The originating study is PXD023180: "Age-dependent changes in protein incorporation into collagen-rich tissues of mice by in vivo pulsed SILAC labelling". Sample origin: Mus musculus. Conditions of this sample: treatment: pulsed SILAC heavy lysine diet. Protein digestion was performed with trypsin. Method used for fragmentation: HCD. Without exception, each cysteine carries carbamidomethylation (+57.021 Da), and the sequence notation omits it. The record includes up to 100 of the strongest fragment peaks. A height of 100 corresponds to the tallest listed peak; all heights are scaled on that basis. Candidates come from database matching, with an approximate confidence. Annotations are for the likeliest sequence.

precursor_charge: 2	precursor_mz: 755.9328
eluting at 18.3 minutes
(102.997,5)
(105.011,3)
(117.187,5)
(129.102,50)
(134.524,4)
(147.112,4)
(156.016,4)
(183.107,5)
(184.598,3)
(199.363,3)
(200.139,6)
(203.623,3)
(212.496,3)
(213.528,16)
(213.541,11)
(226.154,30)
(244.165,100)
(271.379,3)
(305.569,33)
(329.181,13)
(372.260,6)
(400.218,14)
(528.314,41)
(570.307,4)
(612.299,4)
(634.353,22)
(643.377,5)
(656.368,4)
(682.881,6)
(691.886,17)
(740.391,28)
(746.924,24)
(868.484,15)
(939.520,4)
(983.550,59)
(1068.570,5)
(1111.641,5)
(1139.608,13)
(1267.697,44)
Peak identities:
y1 +K	147.112
y2 +P	244.165
y3 +K	372.260
y6 +EAA	643.377
y9 +PKD	983.550
y10 +K	1111.641
y12^2 +EA	656.368
y13^2 +A	691.886
b2 +KA	200.139
b3 +E	329.181
b4 +A	400.218
b5 +K	528.314
b8 +PKD	868.484
b10 +EA	1068.570
b11 +A	1139.608
b11^2	570.307
b12 +K	1267.697
b12^2	634.353
b13^2 +P	682.881
y1-H2O	129.102
y2-H2O	226.154
y7-H2O	740.391
precursor-H2O^2	746.924
int PKDEAA	612.299
Hits:
#1 KAEAKPKDEAAKPK (99%)
Modified residues: none
Chemical formula: C66H115N19O21
Monoisotopic mass: 1509.8515 Da
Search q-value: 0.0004
Protein match: Titin (Ttn, A2ASS6)
Location: 12846-12859
Species: Mus musculus
Precursor neutral mass: 1509.851 Da
Order not shown by the fragments: P6-D8, E9-A10